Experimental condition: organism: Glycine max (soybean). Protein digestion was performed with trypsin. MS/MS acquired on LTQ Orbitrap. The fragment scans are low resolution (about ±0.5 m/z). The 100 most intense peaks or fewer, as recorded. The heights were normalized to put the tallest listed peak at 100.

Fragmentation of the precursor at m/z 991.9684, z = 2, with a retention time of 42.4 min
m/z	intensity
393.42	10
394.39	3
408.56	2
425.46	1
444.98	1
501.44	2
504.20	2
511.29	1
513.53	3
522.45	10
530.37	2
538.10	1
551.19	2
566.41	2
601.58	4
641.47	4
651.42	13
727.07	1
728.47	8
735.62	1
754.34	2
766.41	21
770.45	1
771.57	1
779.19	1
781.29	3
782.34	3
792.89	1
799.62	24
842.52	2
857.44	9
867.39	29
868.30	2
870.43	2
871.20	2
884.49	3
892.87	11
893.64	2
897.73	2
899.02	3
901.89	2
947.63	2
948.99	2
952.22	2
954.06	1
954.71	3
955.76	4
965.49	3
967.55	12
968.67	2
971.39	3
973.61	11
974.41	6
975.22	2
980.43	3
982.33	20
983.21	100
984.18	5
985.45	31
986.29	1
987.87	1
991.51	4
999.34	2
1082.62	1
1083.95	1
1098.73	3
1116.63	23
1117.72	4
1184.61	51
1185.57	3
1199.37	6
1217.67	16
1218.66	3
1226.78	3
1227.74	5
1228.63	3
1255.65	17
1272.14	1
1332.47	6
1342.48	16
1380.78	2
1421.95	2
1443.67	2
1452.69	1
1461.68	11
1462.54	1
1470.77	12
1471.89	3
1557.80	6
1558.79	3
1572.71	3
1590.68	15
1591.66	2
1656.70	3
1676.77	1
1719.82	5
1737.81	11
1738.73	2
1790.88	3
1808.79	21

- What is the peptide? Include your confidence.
  1) VVQVSQSAWMTDEEFAR (very strong, 99%)

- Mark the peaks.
  393.42 -> y3, 522.45 -> y4, 651.42 -> y5, 766.41 -> y6, 867.39 -> y7, 1184.61 -> y9, 1255.65 -> y10, 1342.48 -> y11, 1470.77 -> y12, 1557.80 -> y13, 1656.70 -> y14, 892.87 -> y15^2, 513.53 -> b5, 641.47 -> b6, 728.47 -> b7, 799.62 -> b8, 985.45 -> b9, 1116.63 -> b10, 1217.67 -> b11, 1461.68 -> b13, 1590.68 -> b14, 1737.81 -> b15, 1808.79 -> b16, 504.20 -> y4-H2O, 980.43 -> y8-H2O, 967.55 -> b9-H2O, 1098.73 -> b10-H2O, 1443.67 -> b13-H2O, 1572.71 -> b14-H2O, 1719.82 -> b15-H2O, 1790.88 -> b16-H2O, 983.21 -> precursor-H2O^2, 394.39 -> y3 iso1, 868.30 -> y7 iso1, 986.29 -> b9 iso1, 1117.72 -> b10 iso1, 1185.57 -> y9 iso1, 1218.66 -> b11 iso1, 1462.54 -> b13 iso1, 1471.89 -> y12 iso1, 1558.79 -> y13 iso1, 1591.66 -> b14 iso1, 1738.73 -> b15 iso1

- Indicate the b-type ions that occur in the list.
  b5, b6, b7, b8, b9, b10, b11, b13, b14, b15 and b16.

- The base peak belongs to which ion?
  m/z 983.21 is due to precursor-H2O^2, that is, the whole peptide after loss of water.

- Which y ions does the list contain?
  y3, y4, y5, y6, y7, y9, y10, y11, y12, y13, y14 and y15.

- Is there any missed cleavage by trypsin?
  Zero missed sites.